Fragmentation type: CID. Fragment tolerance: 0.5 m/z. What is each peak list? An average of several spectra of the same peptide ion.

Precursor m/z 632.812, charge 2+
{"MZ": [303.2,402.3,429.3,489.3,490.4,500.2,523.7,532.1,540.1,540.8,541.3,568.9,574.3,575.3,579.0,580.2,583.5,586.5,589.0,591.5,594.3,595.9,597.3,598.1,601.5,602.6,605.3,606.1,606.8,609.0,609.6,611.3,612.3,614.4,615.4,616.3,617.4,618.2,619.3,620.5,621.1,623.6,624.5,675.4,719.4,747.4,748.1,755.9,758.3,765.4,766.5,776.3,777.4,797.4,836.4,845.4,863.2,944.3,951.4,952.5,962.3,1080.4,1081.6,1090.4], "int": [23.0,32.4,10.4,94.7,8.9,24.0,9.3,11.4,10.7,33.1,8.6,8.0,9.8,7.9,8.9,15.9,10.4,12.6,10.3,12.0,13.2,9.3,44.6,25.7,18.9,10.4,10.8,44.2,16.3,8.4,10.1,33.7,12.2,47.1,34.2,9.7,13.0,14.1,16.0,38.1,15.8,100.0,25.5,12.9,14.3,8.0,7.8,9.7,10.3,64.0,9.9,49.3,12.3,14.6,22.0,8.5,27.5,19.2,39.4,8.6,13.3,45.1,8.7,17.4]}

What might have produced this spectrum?
1. AIEDAEFSVQR (confidence 99%)

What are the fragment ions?
623.6 [precursor-18(2+)]; 489.3 [y4]; 765.4 [y6]; 776.3 [b7]; 1080.4 [y9]; 597.3 [y10(2+)]; 951.4 [y8]; 611.3 [b6-18]; 540.8 [y9(2+)]; 402.3 [y3]; 863.2 [b8]; 500.2 [b5]; 303.2 [y2]; 836.4 [y7]; 1090.4 [b10]; 619.3 [y5-17]; 962.3 [b9]; 777.4 [b7 M+1]; 612.3 [b6-18 M+1]; 429.3 [b4]; 758.3 [b7-18]; 766.5 [y6 M+1]; 490.4 [y4 M+1]; 1081.6 [y9 M+1]; 952.5 [y8 M+1]; 845.4 [b8-18]

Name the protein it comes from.
Uncharacterized protein C3G9.05 (SPAC3G9.05, O42869), residues 643 to 653.

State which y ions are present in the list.
y2, y3, y4, y6, y7, y8, y9 and y10.